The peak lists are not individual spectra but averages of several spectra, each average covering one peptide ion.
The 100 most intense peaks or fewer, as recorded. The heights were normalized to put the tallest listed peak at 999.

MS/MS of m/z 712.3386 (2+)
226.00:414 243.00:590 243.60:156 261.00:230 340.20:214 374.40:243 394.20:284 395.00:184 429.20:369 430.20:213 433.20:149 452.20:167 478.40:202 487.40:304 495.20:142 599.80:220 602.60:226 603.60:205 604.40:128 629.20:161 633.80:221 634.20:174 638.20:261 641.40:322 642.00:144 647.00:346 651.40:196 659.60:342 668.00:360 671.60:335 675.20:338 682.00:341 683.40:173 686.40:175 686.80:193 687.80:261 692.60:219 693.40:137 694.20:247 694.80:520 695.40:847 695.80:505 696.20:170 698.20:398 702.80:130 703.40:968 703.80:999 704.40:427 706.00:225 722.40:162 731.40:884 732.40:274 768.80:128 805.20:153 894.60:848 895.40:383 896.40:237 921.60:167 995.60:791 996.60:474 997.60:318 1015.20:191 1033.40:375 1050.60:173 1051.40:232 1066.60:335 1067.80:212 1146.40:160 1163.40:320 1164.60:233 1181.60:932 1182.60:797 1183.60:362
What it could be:
* NQDATYEDLLNK [secure]
Cleavages seen: 8 of 11; Residues the ladder does not order: N1-Q2, E7-D8, N11-K12
Explained peaks:
243.00	b2
340.20	b3-H2O
374.40	y3
429.20	b4
487.40	y4
703.40	parent-H2O²⁺
731.40	y6
732.40	y6 iso1
894.60	y7
895.40	y7 iso1
995.60	y8
996.60	y8 iso1
1050.60	b9
1066.60	y9
1163.40	b10
1181.60	y10
1182.60	y10 iso1

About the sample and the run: Material from Danio rerio was analysed. The fragments were produced by CID. Fragment tolerance: 0.5 m/z.